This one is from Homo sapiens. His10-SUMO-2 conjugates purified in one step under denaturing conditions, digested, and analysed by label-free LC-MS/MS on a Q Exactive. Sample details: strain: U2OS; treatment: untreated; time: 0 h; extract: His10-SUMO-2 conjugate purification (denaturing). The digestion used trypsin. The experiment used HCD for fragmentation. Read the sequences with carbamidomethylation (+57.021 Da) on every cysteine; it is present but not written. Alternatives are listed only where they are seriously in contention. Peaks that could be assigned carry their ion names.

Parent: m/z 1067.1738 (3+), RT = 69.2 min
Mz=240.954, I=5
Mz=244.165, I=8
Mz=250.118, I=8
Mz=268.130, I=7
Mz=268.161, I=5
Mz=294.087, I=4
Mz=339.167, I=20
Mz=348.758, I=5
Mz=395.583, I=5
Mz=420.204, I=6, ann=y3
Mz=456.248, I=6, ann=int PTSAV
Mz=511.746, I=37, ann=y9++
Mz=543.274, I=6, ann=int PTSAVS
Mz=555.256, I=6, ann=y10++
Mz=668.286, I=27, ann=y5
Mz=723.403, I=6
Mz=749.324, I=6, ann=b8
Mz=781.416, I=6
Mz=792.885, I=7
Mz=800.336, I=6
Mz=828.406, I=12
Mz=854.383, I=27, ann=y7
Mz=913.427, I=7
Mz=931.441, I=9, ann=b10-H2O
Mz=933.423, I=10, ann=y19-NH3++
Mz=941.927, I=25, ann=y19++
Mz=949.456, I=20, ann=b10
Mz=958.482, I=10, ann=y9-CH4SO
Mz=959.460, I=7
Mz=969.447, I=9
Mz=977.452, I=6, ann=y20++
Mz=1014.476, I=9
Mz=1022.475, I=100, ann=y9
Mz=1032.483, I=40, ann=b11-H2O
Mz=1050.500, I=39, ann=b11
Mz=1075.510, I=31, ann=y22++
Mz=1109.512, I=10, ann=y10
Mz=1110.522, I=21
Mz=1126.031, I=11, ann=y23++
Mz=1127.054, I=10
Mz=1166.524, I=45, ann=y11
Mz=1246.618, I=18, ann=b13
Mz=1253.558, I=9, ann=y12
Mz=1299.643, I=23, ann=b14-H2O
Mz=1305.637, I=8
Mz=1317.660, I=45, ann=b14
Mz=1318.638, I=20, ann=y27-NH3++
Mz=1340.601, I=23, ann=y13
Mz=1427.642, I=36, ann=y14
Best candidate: LSTTGSSDSITPVAPTSAVSSSGSPASVM[Oxidation]TNMR
Estimated confidence: favoured
Next best: LSTTGSSDSITPVAPTSAVSSSGSPASVMTNM[Oxidation]R - outside chance
These differ only in where the modification sits.
From protein: TSC22 domain family protein 1 (TSC22D1, Q15714)
Species: Homo sapiens
Measured neutral mass: 3198.500 Da